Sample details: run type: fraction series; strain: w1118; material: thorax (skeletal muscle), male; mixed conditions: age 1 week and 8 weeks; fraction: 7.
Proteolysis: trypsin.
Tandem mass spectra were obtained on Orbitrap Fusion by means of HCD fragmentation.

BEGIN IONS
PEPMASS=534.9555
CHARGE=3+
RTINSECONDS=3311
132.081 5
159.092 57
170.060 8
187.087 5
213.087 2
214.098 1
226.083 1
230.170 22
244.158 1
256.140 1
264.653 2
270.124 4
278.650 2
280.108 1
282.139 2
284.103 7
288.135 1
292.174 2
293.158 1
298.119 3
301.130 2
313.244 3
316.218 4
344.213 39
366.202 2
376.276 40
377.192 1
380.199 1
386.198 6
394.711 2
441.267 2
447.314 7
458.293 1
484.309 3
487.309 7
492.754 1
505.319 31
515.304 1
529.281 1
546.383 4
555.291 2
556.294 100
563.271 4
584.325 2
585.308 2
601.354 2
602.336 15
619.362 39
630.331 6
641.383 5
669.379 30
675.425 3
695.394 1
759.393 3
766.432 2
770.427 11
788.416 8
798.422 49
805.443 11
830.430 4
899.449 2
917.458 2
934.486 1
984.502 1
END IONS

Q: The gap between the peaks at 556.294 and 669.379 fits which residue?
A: gap=113.085; residue=leucine or isoleucine (L/I); residue mass=113.084

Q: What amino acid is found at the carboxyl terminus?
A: Residue: lysine (K).

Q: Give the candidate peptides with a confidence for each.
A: (+229.16)-NPDIEWNEK(+229.16)
Probability: 0.99
Not ruled out: none in contention

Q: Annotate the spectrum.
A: imm W (159.092), internal-PD (213.087), cleaved tag (230.170), y2-H2O²⁺ (244.158), internal-WN (301.130), a1 (316.218), b1 (344.213), y1 (376.276), y4-NH3²⁺ (394.711), b2 (441.267), y2-H2O (487.309), y2 (505.319), p-NH3³⁺ (529.281), b3 (556.294), y3-H2O (601.354), y3-NH3 (602.336), y3 (619.362), y8²⁺ (630.331), a4 (641.383), b4 (669.379), a5 (770.427), y4-NH3 (788.416), b5 (798.422), y4 (805.443), y5-NH3 (917.458), y5 (934.486), b6 (984.502)

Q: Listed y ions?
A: y1, y2, y3, y4, y5 and y8.

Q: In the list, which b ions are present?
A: b1, b2, b3, b4, b5 and b6.

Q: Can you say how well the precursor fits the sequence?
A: The mass error is -0.5 ppm, as the calculated m/z is 534.9558.